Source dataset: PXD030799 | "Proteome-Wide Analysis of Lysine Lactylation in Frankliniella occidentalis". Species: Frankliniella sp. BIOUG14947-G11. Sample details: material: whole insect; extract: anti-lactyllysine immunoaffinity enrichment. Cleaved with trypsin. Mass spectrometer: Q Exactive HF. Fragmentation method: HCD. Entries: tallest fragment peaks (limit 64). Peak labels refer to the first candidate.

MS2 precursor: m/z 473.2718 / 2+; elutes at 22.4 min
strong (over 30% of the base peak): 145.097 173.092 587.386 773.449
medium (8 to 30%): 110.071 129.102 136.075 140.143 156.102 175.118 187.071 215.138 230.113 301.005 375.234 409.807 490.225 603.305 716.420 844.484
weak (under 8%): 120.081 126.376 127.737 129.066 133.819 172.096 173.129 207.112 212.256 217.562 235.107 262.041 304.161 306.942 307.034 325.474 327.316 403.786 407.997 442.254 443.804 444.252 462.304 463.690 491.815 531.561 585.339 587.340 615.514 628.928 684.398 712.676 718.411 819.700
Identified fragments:
* 175.118 = y(1)
* 375.234 = y(2)
* 587.386 = y(4)
* 773.449 = y(6)
* 844.484 = y(7)
* 173.092 = b(2)
* 230.113 = b(3)
* 145.097 = a(2)
* 129.066 = int(AG)
* 187.071 = int(GE)
Proposed sequence: TAGELVK[Lactyl]R - 0.90
Chemical formula: C40H72N12O14
Theoretical neutral mass: 944.5291 Da
Error: -0.1 ppm
Measured neutral mass: 944.529 Da
Order not shown by the fragments: L5-V6